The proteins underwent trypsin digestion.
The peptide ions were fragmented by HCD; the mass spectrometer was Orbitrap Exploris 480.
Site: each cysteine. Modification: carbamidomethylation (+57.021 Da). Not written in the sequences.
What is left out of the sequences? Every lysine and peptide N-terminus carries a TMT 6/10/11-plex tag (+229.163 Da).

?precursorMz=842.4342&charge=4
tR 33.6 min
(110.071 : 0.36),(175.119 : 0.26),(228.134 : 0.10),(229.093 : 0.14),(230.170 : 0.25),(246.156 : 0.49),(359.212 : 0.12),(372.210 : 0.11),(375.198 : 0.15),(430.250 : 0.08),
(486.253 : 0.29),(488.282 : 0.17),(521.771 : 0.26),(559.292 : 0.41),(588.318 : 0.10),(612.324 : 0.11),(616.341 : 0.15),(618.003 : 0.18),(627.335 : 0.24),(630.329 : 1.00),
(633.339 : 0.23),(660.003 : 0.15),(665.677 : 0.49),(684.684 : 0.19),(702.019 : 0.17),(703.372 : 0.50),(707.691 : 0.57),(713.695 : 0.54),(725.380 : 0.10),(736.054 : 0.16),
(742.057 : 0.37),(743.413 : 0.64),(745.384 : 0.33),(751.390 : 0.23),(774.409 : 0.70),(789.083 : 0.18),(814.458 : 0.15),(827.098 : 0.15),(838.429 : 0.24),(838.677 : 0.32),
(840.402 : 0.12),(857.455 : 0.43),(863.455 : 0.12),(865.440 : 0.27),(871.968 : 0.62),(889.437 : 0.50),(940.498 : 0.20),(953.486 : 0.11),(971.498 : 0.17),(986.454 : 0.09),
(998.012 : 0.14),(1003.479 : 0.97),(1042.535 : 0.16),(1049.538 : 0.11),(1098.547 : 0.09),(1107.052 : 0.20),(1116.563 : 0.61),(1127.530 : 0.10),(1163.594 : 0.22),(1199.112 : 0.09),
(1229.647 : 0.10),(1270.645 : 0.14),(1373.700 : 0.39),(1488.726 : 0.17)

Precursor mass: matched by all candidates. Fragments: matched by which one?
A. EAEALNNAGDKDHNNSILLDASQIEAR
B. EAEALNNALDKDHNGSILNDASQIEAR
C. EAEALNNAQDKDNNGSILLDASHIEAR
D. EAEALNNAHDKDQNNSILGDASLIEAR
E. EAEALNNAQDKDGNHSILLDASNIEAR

B - EAEALNNALDKDHNGSILNDASQIEAR.

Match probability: 0.99
Identified fragments: 630.329: b4 | 1003.479: y9 | 774.409: y7 | 743.413: b5 | 871.968: b12++ | 1116.563: y10 | 703.372: y6 | 889.437: y8 | 246.156: y2 | 857.455: b6 | 559.292: b3 | 1373.700: y13 | 110.071: imm. H | 175.119: y1 | 230.170: whole tag | 627.335: b13+++ | 940.498: b13++ | 488.282: y4 | 971.498: b7 | 1042.535: b8 | 814.458: b11++ | 375.198: y3 | 616.341: y5 | 1270.645: b10 | 229.093: internal-NN | 359.212: b1 | 863.455: b12-NH3++ | 612.324: b4-H2O | 953.486: b7-H2O | 228.134: internal-LN | 725.380: internal-DKDH | 588.318: internal-DKD | 1229.647: y11 | 1098.547: y10-H2O | 986.454: y9-NH3 | 430.250: b2